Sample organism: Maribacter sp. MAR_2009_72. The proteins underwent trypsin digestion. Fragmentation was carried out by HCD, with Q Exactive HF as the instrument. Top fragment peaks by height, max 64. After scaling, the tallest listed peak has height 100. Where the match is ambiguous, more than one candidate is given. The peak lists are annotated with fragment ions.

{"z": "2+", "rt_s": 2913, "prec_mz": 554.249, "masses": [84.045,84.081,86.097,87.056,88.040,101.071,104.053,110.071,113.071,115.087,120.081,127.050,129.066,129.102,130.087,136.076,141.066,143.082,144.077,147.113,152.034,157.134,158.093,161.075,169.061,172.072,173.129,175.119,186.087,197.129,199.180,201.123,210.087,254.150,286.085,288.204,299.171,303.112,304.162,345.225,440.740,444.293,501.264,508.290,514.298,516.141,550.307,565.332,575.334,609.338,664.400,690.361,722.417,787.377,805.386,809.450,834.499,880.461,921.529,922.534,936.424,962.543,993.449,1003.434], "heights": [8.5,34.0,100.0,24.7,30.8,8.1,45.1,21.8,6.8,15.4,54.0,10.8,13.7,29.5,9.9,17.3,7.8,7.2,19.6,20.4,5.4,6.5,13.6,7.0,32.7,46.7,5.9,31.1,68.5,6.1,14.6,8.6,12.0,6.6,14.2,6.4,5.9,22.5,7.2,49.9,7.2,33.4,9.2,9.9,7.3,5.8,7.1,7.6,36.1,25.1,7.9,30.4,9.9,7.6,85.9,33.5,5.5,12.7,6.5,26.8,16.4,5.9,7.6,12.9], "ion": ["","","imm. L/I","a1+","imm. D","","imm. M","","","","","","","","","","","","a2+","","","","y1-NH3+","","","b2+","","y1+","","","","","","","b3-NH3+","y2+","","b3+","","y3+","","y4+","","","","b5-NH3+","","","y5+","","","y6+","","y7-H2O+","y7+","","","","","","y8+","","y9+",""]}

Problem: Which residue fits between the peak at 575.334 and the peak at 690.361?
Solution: gap=115.027; residue=aspartate (D); residue mass=115.027

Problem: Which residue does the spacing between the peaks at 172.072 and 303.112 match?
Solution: The separation is 131.040, consistent with methionine (M) at residue mass 131.040.

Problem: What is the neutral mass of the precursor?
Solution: First m/z − 1.00728, then × 2: 1106.483 Da.

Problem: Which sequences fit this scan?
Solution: NGMDDMVGLR
Probability: 99%
Probable second peptide in the scan: GQLSITGLYR (2+, m/z 554.31): 186.087 = b2+ | 299.171 = b3+ | 508.290 = y4+ | 609.338 = y5+ | 722.417 = y6+ | 809.450 = y7+ | 922.534 = y8+